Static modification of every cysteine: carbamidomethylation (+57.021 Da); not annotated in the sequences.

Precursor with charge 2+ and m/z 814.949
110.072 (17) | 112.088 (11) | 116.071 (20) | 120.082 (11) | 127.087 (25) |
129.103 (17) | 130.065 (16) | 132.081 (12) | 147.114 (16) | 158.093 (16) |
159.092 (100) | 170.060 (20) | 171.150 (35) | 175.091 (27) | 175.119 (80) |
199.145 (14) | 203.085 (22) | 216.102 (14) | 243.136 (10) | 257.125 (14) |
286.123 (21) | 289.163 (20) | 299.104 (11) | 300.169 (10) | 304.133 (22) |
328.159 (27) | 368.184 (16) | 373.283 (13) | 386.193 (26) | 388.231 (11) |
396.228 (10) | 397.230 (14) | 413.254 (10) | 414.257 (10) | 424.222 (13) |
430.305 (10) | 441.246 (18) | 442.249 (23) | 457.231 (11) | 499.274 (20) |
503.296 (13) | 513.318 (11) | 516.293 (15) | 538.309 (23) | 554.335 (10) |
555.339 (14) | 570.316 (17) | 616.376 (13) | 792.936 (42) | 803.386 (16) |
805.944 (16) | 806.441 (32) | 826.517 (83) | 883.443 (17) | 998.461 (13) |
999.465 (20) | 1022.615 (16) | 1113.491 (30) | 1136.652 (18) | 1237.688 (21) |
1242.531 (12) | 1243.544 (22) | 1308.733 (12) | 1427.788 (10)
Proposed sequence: AMTATNGRPILGGTLR
Confidence: high
Competing matches: -
PTMs: none; Monoisotopic mass: 1627.8828 Da; Share of listed intensity explained: 32%; Bond coverage: 6 of 15; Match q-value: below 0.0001; Taxon: Neurospora crassa; Stretches of unproven order: A1-M2, A4-R8, P9-I10, G12-L15
Annotation: 112.09: immonium R-NH3, 158.09: y1-NH3, 175.09: a2, 175.12: y1, 203.09: b2, 286.12: b3-H2O, 304.13: b3, 503.30: y5, 616.38: y6, 803.39: b8, 805.94: p-H2O++, 806.44: p-NH3++, 826.52: y8, 1022.62: y10-NH3, 1136.65: y11-NH3, 1308.73: y13-NH3

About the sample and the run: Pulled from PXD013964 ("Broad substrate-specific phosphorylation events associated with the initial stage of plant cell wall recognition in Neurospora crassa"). Sample origin: Neurospora crassa. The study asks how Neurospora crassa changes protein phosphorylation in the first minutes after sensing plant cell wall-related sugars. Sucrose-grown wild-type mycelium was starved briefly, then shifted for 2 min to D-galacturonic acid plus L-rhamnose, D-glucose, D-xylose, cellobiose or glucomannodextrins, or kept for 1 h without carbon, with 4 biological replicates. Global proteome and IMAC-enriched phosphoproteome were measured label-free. Sample conditions: strain: FGSC 2489; genotype: wild type; medium: Vogel's salts, pre-grown on 2% sucrose; treatment: cellobiose; dose: 0.5%; time: 2 minute. The protease used was trypsin. The instrument used was Q Exactive.